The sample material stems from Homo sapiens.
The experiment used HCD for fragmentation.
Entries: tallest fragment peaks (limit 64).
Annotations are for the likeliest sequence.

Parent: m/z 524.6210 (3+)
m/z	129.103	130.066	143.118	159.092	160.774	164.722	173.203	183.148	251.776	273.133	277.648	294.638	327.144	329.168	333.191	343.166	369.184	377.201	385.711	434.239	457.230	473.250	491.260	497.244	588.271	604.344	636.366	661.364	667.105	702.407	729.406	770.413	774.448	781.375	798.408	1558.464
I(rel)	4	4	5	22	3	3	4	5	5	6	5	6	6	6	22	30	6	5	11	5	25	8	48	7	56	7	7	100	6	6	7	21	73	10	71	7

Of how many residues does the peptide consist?
It has 14 residues.

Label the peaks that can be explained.
333.191: y2, 434.239: y3, 491.260: y4, 604.344: y5, 661.364: y6, 774.448: y7, 343.166: b6++, 798.408: b7, 129.103: y1-H2O, 473.250: y4-H2O, 159.092: imm(W)

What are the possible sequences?
[Acetyl]-TGQKMPLIGLGTWK
Confidence: good, 90%

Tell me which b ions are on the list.
b6 and b7.

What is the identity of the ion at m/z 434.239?
m/z 434.239 corresponds to y3, i.e. the last 3 residues (TWK), charge 1+.

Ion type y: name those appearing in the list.
y2, y3, y4, y5, y6 and y7.